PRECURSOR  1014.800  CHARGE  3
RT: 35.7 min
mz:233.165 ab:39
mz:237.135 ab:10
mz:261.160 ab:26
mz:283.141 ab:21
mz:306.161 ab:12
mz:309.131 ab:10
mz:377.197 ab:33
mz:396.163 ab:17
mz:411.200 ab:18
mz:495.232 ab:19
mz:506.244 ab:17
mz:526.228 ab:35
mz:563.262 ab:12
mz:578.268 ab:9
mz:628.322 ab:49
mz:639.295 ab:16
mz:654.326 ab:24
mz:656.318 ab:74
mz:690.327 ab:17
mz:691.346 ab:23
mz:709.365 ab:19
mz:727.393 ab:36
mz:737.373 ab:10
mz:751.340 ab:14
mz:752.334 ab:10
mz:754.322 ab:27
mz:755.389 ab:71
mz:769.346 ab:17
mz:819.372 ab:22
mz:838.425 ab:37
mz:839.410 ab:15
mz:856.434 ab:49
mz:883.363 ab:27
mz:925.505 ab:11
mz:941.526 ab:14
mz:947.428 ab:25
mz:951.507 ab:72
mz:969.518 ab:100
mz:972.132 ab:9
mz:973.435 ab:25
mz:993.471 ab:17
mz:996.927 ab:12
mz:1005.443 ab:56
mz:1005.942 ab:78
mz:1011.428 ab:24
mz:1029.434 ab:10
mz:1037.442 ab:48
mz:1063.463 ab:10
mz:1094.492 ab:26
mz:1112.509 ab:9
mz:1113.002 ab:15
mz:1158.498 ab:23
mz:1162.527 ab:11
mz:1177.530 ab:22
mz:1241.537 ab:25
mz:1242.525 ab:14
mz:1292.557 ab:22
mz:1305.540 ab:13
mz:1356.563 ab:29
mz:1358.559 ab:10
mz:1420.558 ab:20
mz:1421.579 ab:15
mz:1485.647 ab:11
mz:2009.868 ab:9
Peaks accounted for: y2 +MR (306.161) | y3 +A (377.197) | y4 +E (506.244) | y6 +TM[Oxidation] (754.322) | y7 +E (883.363) | y8 +Q (1011.428) | y9 +F (1158.498) | y10 +M[Oxidation] (1305.540) | y11 +D (1420.558) | y17(2+) (1037.442) | b2 +FL (261.160) | b6 (656.318) | b7 +V (755.389) | b8 +T (856.434) | b9 +I (969.518) | y6-CH4SO (690.327) | y7-CH4SO (819.372) | y8-CH4SO (947.428) | y9-CH4SO (1094.492) | y10-CH4SO (1241.537) | y11-CH4SO (1356.563) | y17-CH4SO (2009.868) | y17-CH4SO(2+) (1005.443) | b6-NH3 (639.295) | b7-H2O (737.373) | b8-H2O (838.425) | b8-NH3 (839.410) | b9-H2O (951.507) | a2 (233.165) | a6 (628.322) | a7 (727.393) | a9 (941.526) | prec-CH4SO(3+) (993.471) | int(HV) (237.135) | int(PGQ) (283.141) | int(NGH) (309.131) | int(SNGH) (396.163) | int(PGQQ) (411.200) | int(PGQQD) (526.228) | int(PGQQDK) (654.326) | y17-CH4SO(2+) M+1 (1005.942)
Candidate peptides:
#1 FLSNGHVTIPGQQDKDM[Oxidation]FQETM[Oxidation]EAMR: 0.99
Modifications: oxidation on M17 and oxidation on M22; Formula: C128H200N36O44S3; Intensity explained: 80%; Protein match: Myosin-9 (MYH9, P35579); Protein positions: 302-327; Protein's organism: Homo sapiens; Neutral mass: 3041.378 Da

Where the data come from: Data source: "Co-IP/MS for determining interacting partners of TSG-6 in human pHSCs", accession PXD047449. Sampled organism(s): Homo sapiens. Sample details: material: primary hepatic stellate cells; treatment: vehicle (PBS); time: 1 h; extract: anti-His tag co-immunoprecipitation. Protease: trypsin. Acquired on Orbitrap Fusion with HCD.